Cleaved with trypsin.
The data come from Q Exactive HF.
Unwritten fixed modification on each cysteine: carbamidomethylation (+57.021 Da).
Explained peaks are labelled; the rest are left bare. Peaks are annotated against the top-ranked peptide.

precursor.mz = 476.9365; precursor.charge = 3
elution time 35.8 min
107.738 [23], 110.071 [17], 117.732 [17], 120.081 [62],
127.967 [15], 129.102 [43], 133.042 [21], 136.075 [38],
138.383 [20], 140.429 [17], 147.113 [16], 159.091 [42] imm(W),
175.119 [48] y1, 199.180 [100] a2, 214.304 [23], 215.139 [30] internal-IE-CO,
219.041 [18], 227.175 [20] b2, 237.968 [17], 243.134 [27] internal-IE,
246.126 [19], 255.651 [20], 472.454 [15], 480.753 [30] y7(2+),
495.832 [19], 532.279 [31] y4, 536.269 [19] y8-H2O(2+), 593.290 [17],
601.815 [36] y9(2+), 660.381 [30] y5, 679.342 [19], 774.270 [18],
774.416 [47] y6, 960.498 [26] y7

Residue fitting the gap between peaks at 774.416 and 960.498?
The gap amounts to 186.082; the matching residue is tryptophan (W) at residue mass 186.079.

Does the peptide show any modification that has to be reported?
No, there is none to report.

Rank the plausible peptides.
* LIIEWNKTQQR	0.99